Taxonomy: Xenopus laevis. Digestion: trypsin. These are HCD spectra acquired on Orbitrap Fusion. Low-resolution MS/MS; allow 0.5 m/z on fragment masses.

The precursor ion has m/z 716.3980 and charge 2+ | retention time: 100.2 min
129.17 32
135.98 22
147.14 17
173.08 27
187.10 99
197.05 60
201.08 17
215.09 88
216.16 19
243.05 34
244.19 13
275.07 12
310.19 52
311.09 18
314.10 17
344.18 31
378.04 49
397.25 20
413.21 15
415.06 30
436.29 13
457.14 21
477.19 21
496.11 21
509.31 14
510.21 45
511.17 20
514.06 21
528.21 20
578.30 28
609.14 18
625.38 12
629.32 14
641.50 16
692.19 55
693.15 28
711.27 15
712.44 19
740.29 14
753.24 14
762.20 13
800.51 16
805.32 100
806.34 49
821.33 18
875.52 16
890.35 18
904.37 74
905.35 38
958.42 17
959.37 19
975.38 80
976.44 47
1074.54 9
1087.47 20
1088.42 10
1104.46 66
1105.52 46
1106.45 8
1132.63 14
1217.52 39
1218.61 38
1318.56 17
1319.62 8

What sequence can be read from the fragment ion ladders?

The 2+ precursor ion, m/z 716.3980, has neutral mass 1430.781 Da.

The y series goes from the C-terminus, and its starting value is water plus a proton (19.018):
y1 147.14: +128.12 = K/Q
y2 275.07: +127.93 = K/Q
y3 378.04: +102.97 = C
y4 477.19: +99.15 = V
y5 578.30: +101.11 = T
y6 692.19: +113.89 = N
y7 805.32: +113.13 = L/I
y8 904.37: +99.05 = V
y9 975.38: +71.01 = A
y10 1104.46: +129.08 = E
y11 1217.52: +113.06 = L/I
y12 1318.56: +101.04 = T
The gap from the last y ion to the whole peptide (MH+) is 113.23, which corresponds to L/I

Start at 1.007 (a proton) and follow the b series from the N-terminus:
b2 215.09: +214.08 = a gap, perhaps D + V, or L/I + T
b4 457.14: +242.05 = a gap, perhaps E + L/I, or K/Q + N
b5 528.21: +71.07 = A
b7 740.29: +212.08 = a gap, perhaps D + P, or L/I + V

Peptide: ITLEAVLNTVCQK | calculated mass: 1430.780 Da. The masses do not tell L from I or K from Q, so that choice is not read from the ladders.

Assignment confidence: 99%
Peak annotations:
y1 147.14
a2 187.10
b2-H2O 197.05
b2 215.09
y2 275.07
b3-H2O 310.19
y3 378.04
b4 457.14
y4 477.19
b5-H2O 510.21
b5-H2O M+1 511.17
b5 528.21
y5 578.30
y11²⁺ or b6-H2O 609.14
y6 692.19
y6 M+1 693.15
b7 740.29
y7 805.32
y7 M+1 806.34
y8 904.37
y8 M+1 905.35
y9-NH3 958.42
y9 975.38
y9 M+1 976.44
y10-NH3 1087.47
y10-NH3 M+1 1088.42
y10 1104.46
y10 M+1 1105.52
y11 1217.52
y12 1318.56
y12 M+1 1319.62